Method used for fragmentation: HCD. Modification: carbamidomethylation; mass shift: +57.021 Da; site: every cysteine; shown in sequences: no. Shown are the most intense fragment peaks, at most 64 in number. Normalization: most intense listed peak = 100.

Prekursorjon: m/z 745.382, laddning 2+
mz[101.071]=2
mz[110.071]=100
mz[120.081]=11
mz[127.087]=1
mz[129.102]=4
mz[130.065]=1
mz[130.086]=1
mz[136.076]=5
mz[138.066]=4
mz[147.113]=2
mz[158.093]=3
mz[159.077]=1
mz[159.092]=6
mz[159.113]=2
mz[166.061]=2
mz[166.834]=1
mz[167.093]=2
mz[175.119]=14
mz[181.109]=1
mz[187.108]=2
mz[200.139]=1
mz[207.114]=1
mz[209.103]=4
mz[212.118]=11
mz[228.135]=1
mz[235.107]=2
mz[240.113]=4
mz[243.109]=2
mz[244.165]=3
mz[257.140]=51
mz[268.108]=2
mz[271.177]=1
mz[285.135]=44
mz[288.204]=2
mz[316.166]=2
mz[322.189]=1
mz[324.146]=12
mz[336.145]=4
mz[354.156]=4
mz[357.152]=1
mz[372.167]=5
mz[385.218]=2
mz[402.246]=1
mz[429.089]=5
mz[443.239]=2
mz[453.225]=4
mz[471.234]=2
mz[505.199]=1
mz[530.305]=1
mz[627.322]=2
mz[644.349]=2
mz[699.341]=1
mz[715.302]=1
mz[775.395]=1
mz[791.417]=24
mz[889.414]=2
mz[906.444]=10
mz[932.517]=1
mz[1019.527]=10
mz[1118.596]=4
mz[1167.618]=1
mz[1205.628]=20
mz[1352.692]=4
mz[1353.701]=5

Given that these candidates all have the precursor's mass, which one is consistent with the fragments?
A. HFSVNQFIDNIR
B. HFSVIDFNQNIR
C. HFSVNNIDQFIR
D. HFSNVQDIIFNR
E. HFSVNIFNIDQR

B. Ion types: b and y; matched: 10 for A, 15 for B, 9 for C, 7 for D and 8 for E.

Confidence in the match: secure, 99%
Fragment matches: immonium Q (101.071); immonium H (110.071); immonium F (120.081); y1-NH3 (158.093); internal SV-CO (159.113); y1 (175.119); internal SV (187.108); internal NI-CO (200.139); internal FS-CO (207.114); internal NI (228.135); internal FS (235.107); internal NQ (243.109); a2 (257.140); y2-NH3 (271.177); b2 (285.135); y2 (288.204); b3-H2O (354.156); internal NQN (357.152); b3 (372.167); y3-NH3 (385.218); y3 (402.246); a4 (443.239); b4-H2O (453.225); b4 (471.234); y4 (530.305); y5-NH3 (627.322); y5 (644.349); b6 (699.341); y6 (791.417); y7-NH3 (889.414); y7 (906.444); y8 (1019.527); y9 (1118.596); y10 (1205.628); y11 (1352.692); y11 isotope (1353.701)